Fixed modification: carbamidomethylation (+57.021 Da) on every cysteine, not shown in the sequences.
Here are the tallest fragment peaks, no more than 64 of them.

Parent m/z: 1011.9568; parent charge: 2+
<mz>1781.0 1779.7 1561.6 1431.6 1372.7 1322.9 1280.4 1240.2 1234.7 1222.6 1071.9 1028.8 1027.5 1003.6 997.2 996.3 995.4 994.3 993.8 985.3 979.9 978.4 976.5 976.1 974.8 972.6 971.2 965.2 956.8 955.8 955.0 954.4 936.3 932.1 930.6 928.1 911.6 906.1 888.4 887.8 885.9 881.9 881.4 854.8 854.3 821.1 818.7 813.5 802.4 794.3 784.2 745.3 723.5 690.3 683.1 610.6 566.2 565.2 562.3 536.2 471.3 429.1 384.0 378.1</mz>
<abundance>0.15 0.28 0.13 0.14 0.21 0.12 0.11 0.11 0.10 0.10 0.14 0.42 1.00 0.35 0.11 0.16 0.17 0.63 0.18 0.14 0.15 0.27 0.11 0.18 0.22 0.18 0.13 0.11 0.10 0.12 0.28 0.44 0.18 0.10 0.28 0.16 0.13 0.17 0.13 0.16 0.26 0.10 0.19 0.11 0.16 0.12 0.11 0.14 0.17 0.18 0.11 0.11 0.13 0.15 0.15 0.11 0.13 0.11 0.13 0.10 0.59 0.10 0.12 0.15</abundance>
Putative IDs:
#1 DSYGNNCGKPGTATENLPK - 90%
Chemical formula: C83H131N25O32S
Theoretical neutral mass: 2021.9113 Da
Error: -6.0 ppm
Share of listed intensity explained: 27%
Protein's organism: Prymnesium parvum
Precursor neutral mass: 2021.899 Da
Residues whose order the peaks leave open: S2-N6, C7-K9, G11-E15, N16-L17, P18-K19
Peak assignments:
y4 471.3
b7-NH3 794.3
y9 930.6
y18^2 954.4
b9-H2O 978.4
y10 1027.5
y13 1372.7
b17 1779.7

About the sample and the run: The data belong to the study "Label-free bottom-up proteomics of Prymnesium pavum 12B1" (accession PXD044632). The analysed material came from Prymnesium parvum. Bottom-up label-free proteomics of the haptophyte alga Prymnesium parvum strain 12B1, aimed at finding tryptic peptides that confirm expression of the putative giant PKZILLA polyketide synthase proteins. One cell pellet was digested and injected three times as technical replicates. Digestion of the proteins employed trypsin. The peptide ions were fragmented by CID; the mass spectrometer was Orbitrap Fusion. Fragment masses are of low resolution, good to about 0.5 m/z.